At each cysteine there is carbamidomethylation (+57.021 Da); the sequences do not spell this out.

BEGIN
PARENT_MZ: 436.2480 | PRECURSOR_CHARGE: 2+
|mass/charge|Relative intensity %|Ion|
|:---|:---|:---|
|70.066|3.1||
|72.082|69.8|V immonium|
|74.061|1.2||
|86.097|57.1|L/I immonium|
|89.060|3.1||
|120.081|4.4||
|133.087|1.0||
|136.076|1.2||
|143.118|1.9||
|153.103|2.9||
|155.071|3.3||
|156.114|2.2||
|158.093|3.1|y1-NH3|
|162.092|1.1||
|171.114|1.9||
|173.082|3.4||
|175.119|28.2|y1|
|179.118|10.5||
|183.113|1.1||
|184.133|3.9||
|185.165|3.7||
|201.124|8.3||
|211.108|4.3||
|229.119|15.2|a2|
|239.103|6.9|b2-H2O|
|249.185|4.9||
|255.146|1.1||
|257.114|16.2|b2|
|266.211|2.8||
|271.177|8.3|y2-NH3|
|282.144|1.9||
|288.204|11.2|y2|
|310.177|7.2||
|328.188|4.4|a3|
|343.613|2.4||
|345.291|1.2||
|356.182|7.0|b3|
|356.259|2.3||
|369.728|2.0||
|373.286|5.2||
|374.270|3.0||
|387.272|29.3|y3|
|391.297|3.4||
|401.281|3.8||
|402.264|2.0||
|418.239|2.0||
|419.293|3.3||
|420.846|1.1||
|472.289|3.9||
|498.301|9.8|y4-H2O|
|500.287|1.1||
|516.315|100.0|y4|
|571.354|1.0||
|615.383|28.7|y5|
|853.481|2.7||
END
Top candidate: (fo)-DLVEVLR
Posterior probability: 85%
Alternatives: none
Modifications: formylation on the N-terminus
Chemical formula: C38H66N10O13
Calculated monoisotopic mass: 870.4811 Da
Precursor error: +0.4 ppm
Backbone bonds with an ion: 5 of 6
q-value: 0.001
Species: Sordaria macrospora
Precursor neutral mass: 870.481 Da

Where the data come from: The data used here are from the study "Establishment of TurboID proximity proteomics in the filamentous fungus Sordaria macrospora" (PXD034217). This one is from Sordaria macrospora. Recorded for this sample: material: mycelium; medium: Sordaria Westergaard's medium with 50 nM biotin and 40 mg/L arginine; time: 4 days growth; treatment: biotin boost 10 µM, 30 min; extract: biotin affinity purification (Strep-Tactin). Enzyme used for proteolysis: trypsin. Run on Q Exactive HF. Fragment peaks have been charge-reduced to 1+ wherever their charge could be determined.